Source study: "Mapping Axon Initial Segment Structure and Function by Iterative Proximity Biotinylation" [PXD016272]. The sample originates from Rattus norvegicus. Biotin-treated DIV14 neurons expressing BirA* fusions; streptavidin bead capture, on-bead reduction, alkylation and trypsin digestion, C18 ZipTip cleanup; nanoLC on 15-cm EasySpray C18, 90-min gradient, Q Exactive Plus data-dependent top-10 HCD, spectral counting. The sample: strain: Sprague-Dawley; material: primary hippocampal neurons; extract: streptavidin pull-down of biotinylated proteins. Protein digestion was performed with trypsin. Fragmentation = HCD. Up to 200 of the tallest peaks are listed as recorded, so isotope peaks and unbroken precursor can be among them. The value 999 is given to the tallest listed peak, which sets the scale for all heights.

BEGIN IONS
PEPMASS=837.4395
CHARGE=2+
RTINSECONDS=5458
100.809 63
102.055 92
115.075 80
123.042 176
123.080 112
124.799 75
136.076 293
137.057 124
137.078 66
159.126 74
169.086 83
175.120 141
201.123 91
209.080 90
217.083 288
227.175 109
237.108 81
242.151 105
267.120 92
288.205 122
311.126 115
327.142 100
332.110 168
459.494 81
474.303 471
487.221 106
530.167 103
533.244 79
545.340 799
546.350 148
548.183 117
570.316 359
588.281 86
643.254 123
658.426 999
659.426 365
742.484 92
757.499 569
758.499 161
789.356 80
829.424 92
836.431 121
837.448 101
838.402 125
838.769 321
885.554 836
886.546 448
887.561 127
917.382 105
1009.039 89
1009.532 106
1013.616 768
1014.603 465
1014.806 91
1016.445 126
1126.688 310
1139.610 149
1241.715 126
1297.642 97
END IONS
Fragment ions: imm(E) at 102.055, y1 at 175.120, b2 at 217.083, int. LQ at 242.151, y2 at 288.205, int. SED at 332.110, y4 at 474.303, b5-H2O at 530.167, y5 at 545.340, b5 at 548.183, b6-H2O at 643.254, y6 at 658.426, y6 isotope at 659.426, y7 at 757.499, y7 isotope at 758.499, y8 at 885.554, b8 at 917.382, y9 at 1013.616, b9 at 1016.445, y10 at 1126.688, y11 at 1241.715
Hits:
1. SESEDLQQVIASVLR [very strong, 99%]
Modifications: none | Formula: C70H120N20O27 | Monoisotopic mass: 1672.8632 Da | Error: +0.8 ppm | Cleavages seen: 11 of 14 | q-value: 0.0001 | Precursor neutral mass: 1672.864 Da | Order not shown by the fragments: S1-E2, S3-E4, S12-V13